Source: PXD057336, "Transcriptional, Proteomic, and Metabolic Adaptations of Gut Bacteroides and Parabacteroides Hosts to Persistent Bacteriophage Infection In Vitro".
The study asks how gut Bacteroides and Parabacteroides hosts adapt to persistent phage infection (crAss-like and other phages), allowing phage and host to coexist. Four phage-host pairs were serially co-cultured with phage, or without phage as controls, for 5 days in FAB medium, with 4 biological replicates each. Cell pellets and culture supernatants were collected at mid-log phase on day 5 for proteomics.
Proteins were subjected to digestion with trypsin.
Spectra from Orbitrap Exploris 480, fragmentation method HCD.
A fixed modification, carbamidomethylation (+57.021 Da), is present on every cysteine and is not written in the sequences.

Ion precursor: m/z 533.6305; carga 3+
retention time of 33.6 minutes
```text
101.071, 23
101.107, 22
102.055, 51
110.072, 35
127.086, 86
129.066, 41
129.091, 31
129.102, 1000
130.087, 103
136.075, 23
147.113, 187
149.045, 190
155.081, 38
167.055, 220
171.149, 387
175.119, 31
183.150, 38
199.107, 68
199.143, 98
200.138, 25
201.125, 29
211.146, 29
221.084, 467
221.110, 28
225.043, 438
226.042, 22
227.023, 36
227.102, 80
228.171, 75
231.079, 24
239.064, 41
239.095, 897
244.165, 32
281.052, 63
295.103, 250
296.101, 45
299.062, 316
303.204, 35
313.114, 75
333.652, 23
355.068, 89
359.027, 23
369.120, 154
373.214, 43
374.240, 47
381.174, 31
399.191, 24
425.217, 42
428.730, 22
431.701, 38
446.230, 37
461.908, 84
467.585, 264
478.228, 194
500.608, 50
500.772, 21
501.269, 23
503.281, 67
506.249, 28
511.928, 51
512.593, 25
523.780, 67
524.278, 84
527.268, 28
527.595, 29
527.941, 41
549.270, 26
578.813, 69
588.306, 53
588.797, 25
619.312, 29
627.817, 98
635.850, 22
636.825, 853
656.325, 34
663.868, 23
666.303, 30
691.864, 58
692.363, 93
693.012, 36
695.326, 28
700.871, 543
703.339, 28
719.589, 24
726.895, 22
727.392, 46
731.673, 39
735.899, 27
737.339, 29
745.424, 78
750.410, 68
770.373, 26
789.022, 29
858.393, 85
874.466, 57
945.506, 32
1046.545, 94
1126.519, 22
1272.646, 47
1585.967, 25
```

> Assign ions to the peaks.
147.113 → y1 +K
303.204 → y3 +GV
374.240 → y4 +A
503.281 → y5 +E
745.424 → y7 +NK
373.214 → y7 2+
874.466 → y8 +E
945.506 → y9 +A
1046.545 → y10 +T
523.780 → y10 2+
588.306 → y11 2+ +E
1272.646 → y12 +P
636.825 → y12 2+
700.871 → y13 2+ +K
467.585 → y13 3+
750.410 → y14 2+ +V
500.608 → y14 3+
199.143 → b2 +VV
726.895 → b14 2+
129.102 → y1-H2O
130.087 → y1-NH3
228.171 → y2-H2O
428.730 → y8-H2O 2+
627.817 → y12-H2O 2+
691.864 → y13-H2O 2+
692.363 → y13-NH3 2+
171.149 → a2
399.191 → internal PETA
101.107 → imm(K)
102.055 → imm(E)
524.278 → y10 2+ iso1

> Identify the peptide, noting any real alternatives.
{"VVKPETAENKEAGVK": "99%"}